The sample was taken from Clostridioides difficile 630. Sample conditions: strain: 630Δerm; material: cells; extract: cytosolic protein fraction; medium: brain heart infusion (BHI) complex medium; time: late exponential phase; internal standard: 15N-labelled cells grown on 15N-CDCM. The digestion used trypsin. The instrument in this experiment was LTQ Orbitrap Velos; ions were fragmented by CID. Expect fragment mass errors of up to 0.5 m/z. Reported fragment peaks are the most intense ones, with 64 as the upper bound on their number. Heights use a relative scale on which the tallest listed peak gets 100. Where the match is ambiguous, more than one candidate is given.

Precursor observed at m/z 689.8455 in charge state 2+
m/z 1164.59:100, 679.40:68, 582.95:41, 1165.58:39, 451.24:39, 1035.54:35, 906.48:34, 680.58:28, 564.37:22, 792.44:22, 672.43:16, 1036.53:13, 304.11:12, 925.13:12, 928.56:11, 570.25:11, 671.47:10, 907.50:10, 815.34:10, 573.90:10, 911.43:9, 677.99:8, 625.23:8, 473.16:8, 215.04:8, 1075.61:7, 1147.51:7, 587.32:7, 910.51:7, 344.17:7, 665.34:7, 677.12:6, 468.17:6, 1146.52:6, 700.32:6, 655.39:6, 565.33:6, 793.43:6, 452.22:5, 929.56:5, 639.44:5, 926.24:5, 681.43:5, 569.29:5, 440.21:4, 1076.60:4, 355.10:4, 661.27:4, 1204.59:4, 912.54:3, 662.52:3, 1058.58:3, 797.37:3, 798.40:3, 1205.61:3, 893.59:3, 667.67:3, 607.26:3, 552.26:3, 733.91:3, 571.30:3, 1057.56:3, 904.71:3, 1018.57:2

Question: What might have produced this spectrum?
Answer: TIEENLDLFER
Chance of being right: 99%
Close rivals: none

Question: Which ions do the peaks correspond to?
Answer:
304.11	y2
451.24	y3
564.37	y4
679.40	y5
792.44	y6
906.48	y7
1035.54	y8
1164.59	y9
582.95	y9++
639.44	y10++
215.04	b2
344.17	b3
473.16	b4
587.32	b5
700.32	b6
815.34	b7
928.56	b8
1075.61	b9
1204.59	b10
661.27	y5-H2O
1018.57	y8-NH3
1146.52	y9-H2O
1147.51	y9-NH3
573.90	y9-H2O++
569.29	b5-H2O
570.25	b5-NH3
797.37	b7-H2O
910.51	b8-H2O
911.43	b8-NH3
1057.56	b9-H2O
1058.58	b9-NH3
672.43	a6
452.22	y3 13C
565.33	y4 13C
571.30	b5-NH3 13C
680.58	y5 13C
793.43	y6 13C
907.50	y7 13C
912.54	b8-NH3 13C
929.56	b8 13C
1036.53	y8 13C
1076.60	b9 13C
1165.58	y9 13C
1205.61	b10 13C

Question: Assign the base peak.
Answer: m/z 1164.59 = y9; the last 9 residues (EENLDLFER), charge 1+.

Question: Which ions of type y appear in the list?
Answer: y2, y3, y4, y5, y6, y7, y8, y9 and y10.

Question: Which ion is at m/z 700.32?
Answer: m/z 700.32 corresponds to b6, i.e. the first 6 residues (TIEENL), charge 1+.